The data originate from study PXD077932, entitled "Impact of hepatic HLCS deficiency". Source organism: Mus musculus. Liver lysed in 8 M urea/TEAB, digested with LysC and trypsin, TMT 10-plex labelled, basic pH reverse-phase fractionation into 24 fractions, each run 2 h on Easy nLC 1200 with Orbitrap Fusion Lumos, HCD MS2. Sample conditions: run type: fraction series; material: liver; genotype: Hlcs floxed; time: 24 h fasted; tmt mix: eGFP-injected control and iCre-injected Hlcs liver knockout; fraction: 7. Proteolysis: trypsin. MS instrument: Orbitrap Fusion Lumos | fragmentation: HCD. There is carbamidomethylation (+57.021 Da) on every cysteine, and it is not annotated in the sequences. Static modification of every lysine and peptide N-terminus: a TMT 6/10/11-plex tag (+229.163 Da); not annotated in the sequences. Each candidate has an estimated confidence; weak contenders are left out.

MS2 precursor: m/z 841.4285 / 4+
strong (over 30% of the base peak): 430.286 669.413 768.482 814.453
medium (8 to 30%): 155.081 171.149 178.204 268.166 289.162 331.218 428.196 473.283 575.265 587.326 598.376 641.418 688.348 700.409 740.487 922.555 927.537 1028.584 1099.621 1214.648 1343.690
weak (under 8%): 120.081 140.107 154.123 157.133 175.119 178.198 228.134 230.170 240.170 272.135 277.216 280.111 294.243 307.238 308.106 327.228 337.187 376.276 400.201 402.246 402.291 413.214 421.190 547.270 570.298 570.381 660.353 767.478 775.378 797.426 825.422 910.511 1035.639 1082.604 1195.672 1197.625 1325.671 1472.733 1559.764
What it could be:
* TVPAAVPGICFLSGGM[Oxidation]SEEDATLNLNAINR (99%)
PTMs: oxidation on M16 | Formula: C141[13C]4H237N38[15N]O48S2 | Backbone bonds with an ion: 22 of 29 | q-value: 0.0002 | Source protein: Fructose-bisphosphate aldolase B (Aldob, Q91Y97) | Position in protein: 260-289 | Precursor neutral mass: 3361.685 Da | Stretches of unproven order: P3-A4, P7-G8, F11-M16
Marked peaks: 768.482 (b6); 669.413 (b5); 814.453 (y7); 430.286 (b2); 598.376 (b4); 1028.584 (y9); 587.326 (y5); 927.537 (y8); 428.196 (int(PGIC)); 1099.621 (y10); 700.409 (y6); 740.487 (a6); 641.418 (a5); 1214.648 (y11); 155.081 (int(PG)); 922.555 (b8); 331.218 (b1); 473.283 (y4); 1343.690 (y12); 688.348 (int(PGICFL)); 289.162 (y2); 575.265 (int(PGICF)); 268.166 (int(VPA)); 402.246 (y3); 308.106 (int(CF)); 280.111 (int(CF-CO)); 797.426 (y7-NH3); 1035.639 (b9); 421.190 (int(ICF)); 175.119 (y1); 402.291 (a2); 1559.764 (y14); 120.081 (F immonium); 230.170 (intact tag); 910.511 (y8-NH3); 272.135 (y2-NH3); 570.298 (y5-NH3); 1197.625 (y11-NH3); 228.134 (int(LN)); 1325.671 (y12-H2O); 1472.733 (y13); 570.381 (a4); 1195.672 (b10); 413.214 (int(NLNA)); 1082.604 (y10-NH3)